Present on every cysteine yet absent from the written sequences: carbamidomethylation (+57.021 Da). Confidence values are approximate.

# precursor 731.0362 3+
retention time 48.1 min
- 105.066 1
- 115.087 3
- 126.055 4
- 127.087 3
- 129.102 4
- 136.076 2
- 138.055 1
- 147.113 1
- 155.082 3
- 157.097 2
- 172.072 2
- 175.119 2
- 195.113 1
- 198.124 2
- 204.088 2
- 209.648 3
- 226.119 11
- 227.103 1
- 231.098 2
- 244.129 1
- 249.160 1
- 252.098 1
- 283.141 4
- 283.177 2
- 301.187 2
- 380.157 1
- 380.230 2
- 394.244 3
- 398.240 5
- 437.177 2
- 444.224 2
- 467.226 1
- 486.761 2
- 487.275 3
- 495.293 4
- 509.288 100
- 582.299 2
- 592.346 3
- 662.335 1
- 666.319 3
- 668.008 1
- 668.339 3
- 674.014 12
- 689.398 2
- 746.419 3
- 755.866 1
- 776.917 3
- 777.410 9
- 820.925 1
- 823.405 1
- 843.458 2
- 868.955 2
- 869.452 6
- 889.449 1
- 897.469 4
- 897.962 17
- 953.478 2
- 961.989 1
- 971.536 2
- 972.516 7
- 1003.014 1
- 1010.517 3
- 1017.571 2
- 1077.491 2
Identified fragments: 129.102 -> y1-H2O, 147.113 -> y1, 172.072 -> b2, 252.098 -> b3-NH3, 283.141 -> internal PQG, 283.177 -> y3-H2O, 301.187 -> y3, 380.157 -> b4-NH3, 380.230 -> y4-H2O, 398.240 -> y4, 437.177 -> b5-NH3, 467.226 -> internal PQGPS, 486.761 -> y10++, 495.293 -> y5, 582.299 -> internal PQGGNK, 592.346 -> y6, 674.014 -> y21+++, 689.398 -> y7, 746.419 -> y8, 777.410 -> y16++, 820.925 -> y17++, 869.452 -> y18++, 889.449 -> y19-NH3++, 897.962 -> y19++, 953.478 -> y20-NH3++, 961.989 -> y20++, 972.516 -> y10, 1010.517 -> y21++
Hits:
1. GNPQGPSPQGGNKPQ[Deamidated]GPPPPPGK 90%
2. GNPQGPSPQGGN[Deamidated]KPQGPPPPPGK 5%
Localization is not certain.
Molecular formula: C95H147N29O31 | Error: +2.3 ppm | Explained intensity: 36% | Cleavages seen: 14 of 22 | Source protein: Basic salivary proline-rich protein 1 (PRB1, P04280) | Protein's organism: Homo sapiens

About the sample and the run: Sample species: Homo sapiens. Conditions of this sample: material: stimulated saliva; extract: LysC and trypsin digest; method: nano-LC C18 reversed phase, Q Exactive HF, top12 DDA HCD. Ions fragmented via HCD.